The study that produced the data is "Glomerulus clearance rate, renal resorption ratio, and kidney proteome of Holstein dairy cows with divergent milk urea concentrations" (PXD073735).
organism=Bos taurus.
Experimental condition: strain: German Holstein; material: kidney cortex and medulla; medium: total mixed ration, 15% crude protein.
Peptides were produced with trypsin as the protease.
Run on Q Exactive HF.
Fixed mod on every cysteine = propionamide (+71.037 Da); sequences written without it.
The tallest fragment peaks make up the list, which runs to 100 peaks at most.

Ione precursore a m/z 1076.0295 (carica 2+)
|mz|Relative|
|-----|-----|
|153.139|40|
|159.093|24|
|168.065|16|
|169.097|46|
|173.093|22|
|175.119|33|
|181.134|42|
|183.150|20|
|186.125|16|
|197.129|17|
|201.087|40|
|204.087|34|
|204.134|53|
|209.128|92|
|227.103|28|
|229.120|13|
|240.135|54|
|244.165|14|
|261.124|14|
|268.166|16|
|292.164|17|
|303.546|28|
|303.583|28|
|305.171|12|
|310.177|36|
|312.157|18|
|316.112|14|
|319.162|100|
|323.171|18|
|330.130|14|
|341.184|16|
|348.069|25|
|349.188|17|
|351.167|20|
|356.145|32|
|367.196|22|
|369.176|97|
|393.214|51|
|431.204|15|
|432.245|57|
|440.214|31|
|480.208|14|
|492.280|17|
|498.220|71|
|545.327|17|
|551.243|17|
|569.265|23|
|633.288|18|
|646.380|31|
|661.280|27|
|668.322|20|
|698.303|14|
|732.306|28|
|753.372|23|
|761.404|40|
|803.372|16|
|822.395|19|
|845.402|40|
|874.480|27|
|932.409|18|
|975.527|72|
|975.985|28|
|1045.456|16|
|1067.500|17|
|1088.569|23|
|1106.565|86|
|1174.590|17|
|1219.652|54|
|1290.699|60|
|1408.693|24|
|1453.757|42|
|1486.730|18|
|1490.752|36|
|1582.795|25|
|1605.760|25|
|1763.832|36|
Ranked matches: {"AEPAAEEYALMTIDTIIN[+0.9840]GK": "secure, 99%"}
Molecular formula: C94H151N21O34S; Error: -0.4 ppm; Share of listed intensity explained: 55%; Bonds covered: 16 of 19; Source protein: Glutamate--cysteine ligase (GCLC, A0A3Q1MN33); Position in protein: 515-534; Taxon: Bos taurus; Residues whose order the peaks leave open: A1-E2, P3-A4, G19-K20
Identified fragments: 319.16 -> y(3) | 369.18 -> b(4) | 1106.57 -> y(10) | 975.53 -> y(9) | 498.22 -> internal PAAEE | 1290.70 -> y(12) | 432.25 -> y(4) | 1219.65 -> y(11) | 240.14 -> internal PAA | 204.13 -> y(2) | 169.10 -> internal PA | 1453.76 -> y(13) | 761.40 -> y(7) | 201.09 -> b(2) | 646.38 -> y(6) | 440.21 -> b(5) | 975.99 -> y(18)(2+) | 227.10 -> internal EP | 661.28 -> internal PAAEEY | 874.48 -> y(8) | 1582.80 -> y(14) | 569.27 -> b(6) | 1088.57 -> y(10)-H2O | 173.09 -> a(2) | 351.17 -> b(4)-H2O | 932.41 -> b(9) | 1067.50 -> precursor-NH3(2+) | 551.24 -> b(6)-H2O | 545.33 -> y(5) | 186.13 -> y(2)-H2O | 341.18 -> a(4) | 698.30 -> b(7) | 330.13 -> internal AEE | 229.12 -> internal ID